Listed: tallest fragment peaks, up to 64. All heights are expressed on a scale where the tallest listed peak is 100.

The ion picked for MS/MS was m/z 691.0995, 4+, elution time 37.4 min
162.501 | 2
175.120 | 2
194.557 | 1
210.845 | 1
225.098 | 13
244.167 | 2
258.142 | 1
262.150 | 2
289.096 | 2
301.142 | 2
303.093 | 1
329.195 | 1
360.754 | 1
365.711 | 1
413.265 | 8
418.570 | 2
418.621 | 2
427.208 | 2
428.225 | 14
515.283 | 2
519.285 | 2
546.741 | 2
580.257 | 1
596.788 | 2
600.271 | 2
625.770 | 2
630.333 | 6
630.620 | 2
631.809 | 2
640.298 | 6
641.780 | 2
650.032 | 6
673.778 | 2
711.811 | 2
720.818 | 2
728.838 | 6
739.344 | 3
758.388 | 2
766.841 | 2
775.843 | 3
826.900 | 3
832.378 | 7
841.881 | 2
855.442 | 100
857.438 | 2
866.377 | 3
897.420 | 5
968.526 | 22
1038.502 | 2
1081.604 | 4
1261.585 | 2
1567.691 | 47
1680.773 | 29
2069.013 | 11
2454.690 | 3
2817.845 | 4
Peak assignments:
175.120,y1
225.098,b2
289.096,int. C(+57.02)Q
427.208,b12+++
428.225,y7++
596.788,b11++
630.333,y5
640.298,b12++
711.811,b13-NH3++
758.388,y6
775.843,b14-NH3++
832.378,b15-NH3++
855.442,y7
968.526,y8
1081.604,y9
1261.585,b12-H2O
1567.691,b14
1680.773,b15
Call: SHPIKNTNDANSC(+57.02)QIIIPQNQVNR
How sure: 0.90
PTMs: carbamidomethylation on C13
Molecular formula: C114H189N39O39S
Theoretical neutral mass: 2760.3726 Da
Intensity explained: 72%
Backbone bonds with an ion: 10 of 23
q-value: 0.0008
Observed mass: 2760.369 Da
Termini: one end was not made by the enzyme
Order taken from the database: S1-H2, P3-N11, C13-Q14, N20-N23

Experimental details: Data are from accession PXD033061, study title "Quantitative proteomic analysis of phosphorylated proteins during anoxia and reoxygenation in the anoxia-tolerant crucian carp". The origin of the sample is Carassius carassius. Recorded for this sample: material: brain; extract: phosphopeptides (TiO2 enrichment). Digestion protease: trypsin. For these measurements the instrument was Q Exactive.